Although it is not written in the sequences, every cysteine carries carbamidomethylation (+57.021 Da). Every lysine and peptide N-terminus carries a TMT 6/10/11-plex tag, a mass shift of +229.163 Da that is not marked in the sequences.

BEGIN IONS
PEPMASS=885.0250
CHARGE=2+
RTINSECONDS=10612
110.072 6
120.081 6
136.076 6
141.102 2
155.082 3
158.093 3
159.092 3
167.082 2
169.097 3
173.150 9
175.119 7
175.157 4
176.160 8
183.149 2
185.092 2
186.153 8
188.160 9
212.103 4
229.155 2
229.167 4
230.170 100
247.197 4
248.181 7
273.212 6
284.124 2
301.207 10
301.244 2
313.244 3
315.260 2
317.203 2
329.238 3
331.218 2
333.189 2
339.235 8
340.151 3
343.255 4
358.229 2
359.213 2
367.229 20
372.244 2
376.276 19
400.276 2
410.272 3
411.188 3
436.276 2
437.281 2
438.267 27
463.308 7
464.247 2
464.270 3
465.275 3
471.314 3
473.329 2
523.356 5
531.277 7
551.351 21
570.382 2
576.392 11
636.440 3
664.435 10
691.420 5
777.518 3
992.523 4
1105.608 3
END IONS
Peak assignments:
  376.276 y1 +K
  463.308 y2 +S
  576.392 y3 +L
  691.420 y4 +D
  992.523 y6 +WD
  1105.608 y7 +I
  367.229 b1 +H
  438.267 b2 +A
  551.351 b3 +L
  664.435 b4 +I
  777.518 b5 +I
  339.235 a1
  410.272 a2
  523.356 a3
  636.440 a4
  110.072 imm. H
  159.092 imm. W
  230.170 tag ion
Assignment: HALIIWDDLSK
Confidence in the match: near certain
Modified residues: only the fixed ones; Error: +3.7 ppm; Backbone bonds with an ion: 9 of 10; Residues the ladder does not order: W6-D7

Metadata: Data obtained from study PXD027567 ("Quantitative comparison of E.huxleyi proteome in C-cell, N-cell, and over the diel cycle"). The biological material was derived from Emiliania huxleyi. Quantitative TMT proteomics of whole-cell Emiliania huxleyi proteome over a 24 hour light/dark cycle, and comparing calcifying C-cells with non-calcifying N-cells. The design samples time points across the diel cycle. Protease for the digest: trypsin. Precursors were fragmented using HCD; instrument: Q Exactive HF.